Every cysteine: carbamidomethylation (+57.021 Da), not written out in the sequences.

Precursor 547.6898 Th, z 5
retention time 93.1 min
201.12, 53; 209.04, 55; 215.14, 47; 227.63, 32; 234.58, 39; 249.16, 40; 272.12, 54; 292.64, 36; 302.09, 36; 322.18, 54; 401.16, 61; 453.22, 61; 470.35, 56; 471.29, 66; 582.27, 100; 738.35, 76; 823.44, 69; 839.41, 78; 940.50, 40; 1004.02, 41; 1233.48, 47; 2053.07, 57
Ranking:
* VGDEIEIVGLRPTQSTVVTGVEMFR picked at isotope +2 | fairly high
Mods: none
Monoisotopic mass: 2731.4215 Da
Explained intensity: 48%
Bond coverage: 7 of 24
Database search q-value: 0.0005
Species: Nitrospira moscoviensis
Stretches of unproven order: V1-D3, I5-V18, G20-V21, F24-R25
Peak labels:
201.12: int(TV)
272.12: b3
302.09: int(GDE)
322.18: y2
401.16: b4
453.22: y3
582.27: y4
738.35: y6
839.41: y7

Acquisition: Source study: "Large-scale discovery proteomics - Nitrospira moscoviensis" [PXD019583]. The sample was taken from Nitrospira moscoviensis. Sample details: run type: fraction series; strain: M-1; genome: NZ_CP011801.1; material: cells; medium: NOB mineral salts medium with nitrite; setting: membrane bioreactor, steady state; extract: soluble protein fraction, high pH reversed-phase fractionated; fraction: high pH fraction 6. Proteins were subjected to digestion with trypsin. Instrument | Q Exactive.